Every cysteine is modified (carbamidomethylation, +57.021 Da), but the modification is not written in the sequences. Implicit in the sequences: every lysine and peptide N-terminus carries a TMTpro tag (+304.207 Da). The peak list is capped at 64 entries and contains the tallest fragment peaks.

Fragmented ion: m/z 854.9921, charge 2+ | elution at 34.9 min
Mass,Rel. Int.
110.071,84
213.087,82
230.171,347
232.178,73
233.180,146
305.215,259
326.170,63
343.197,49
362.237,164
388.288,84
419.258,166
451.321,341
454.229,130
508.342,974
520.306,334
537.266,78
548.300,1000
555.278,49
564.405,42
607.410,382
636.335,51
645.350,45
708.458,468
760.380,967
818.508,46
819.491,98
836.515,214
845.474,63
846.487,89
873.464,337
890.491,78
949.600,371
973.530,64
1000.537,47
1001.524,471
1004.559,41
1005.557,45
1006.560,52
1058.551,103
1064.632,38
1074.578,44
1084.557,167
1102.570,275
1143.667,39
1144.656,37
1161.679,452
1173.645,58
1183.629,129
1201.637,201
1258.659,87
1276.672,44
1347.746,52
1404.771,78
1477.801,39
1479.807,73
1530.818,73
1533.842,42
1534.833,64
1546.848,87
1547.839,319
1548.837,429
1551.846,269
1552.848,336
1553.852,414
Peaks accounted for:
- y_1 +K, 451.321
- y_2 +G, 508.342
- y_3 +V, 607.410
- y_4 +T, 708.458
- y_5 +Q, 836.515
- y_6 +L, 949.600
- y_7 +D, 1064.632
- y_8 +P, 1161.679
- y_10 +GE, 1347.746
- b_1 +G, 362.237
- b_2 +G, 419.258
- b_3 +E, 548.300
- b_4 +P, 645.350
- b_5 +D, 760.380
- b_6 +L, 873.464
- b_7 +Q, 1001.524
- b_8 +T, 1102.570
- b_9 +V, 1201.637
- b_10 +G, 1258.659
- y_5-H2O, 818.508
- y_5-NH3, 819.491
- y_8-H2O, 1143.667
- y_8-NH3, 1144.656
- b_8-H2O, 1084.557
- b_9-H2O, 1183.629
- a_3, 520.306
- a_6, 845.474
- a_7, 973.530
- a_8, 1074.578
- a_9, 1173.645
- int PD, 213.087
- int PDL, 326.170
- int LQT, 343.197
- int PDLQ, 454.229
- int PDLQT, 555.278
- whole tag, 305.215
Proposed sequence: GGEPDLQTVGK
P(correct): 99%
Precursor mass error: +2.6 ppm
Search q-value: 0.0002
Species: Homo sapiens

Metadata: Sample species: Homo sapiens. Protein digestion was performed with trypsin. For these spectra the fragmentation method was HCD.